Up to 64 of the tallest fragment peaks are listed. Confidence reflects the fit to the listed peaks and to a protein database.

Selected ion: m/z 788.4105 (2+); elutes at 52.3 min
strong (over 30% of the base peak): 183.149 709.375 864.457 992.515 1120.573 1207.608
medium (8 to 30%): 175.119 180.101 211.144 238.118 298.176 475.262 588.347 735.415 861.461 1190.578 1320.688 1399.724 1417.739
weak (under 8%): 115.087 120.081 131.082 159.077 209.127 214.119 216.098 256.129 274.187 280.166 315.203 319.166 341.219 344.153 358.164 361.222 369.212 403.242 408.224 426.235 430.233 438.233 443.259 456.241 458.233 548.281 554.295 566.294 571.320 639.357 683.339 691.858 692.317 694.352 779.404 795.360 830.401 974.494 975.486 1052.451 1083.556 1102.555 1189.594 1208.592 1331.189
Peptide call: GTPLSQQEFLNSVR 99%
PTMs: none
Chemical formula: C68H110N20O23
Calculated mass: 1574.8053 Da
Precursor error: +0.7 ppm
Matched intensity: 86%
Backbone bonds with an ion: 12 of 13
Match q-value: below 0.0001
From protein: t-SNARE coiled-coil homology domain-containing protein (SMACR_07823, A0A8S8ZLB6)
Protein positions: 70-83
Observed mass: 1574.806 Da
Peptide ends: one end was not made by the enzyme
Fragment annotation:
* 175.119 = y1
* 274.187 = y2
* 361.222 = y3
* 475.262 = y4
* 588.347 = y5
* 735.415 = y6
* 864.457 = y7
* 992.515 = y8
* 1120.573 = y9
* 1207.608 = y10
* 1320.688 = y11
* 1417.739 = y12
* 709.375 = y12^2+
* 159.077 = b2
* 256.129 = b3
* 369.212 = b4
* 456.241 = b5
* 458.233 = y4-NH3
* 571.320 = y5-NH3
* 975.486 = y8-NH3
* 1102.555 = y9-H2O
* 1189.594 = y10-H2O
* 1190.578 = y10-NH3
* 1399.724 = y12-H2O
* 238.118 = b3-H2O
* 438.233 = b5-H2O
* 566.294 = b6-H2O
* 694.352 = b7-H2O
* 1083.556 = b10-H2O
* 131.082 = a2
* 341.219 = a4
* 779.404 = prec-H2O^2+
* 183.149 = int(PL-CO)
* 211.144 = int(PL)
* 216.098 = int(SQ)
* 280.166 = int(PLS-H2O)
* 298.176 = int(PLS)
* 426.235 = int(PLSQ)
* 554.295 = int(PLSQQ)
* 683.339 = int(PLSQQE)
* 120.081 = immonium F

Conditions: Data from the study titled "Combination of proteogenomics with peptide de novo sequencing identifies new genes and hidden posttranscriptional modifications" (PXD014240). Species sampled: Sordaria macrospora. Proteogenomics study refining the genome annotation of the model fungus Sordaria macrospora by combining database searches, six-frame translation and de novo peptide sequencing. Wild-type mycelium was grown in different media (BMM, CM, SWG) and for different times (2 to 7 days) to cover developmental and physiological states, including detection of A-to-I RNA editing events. Proteolysis was carried out with trypsin.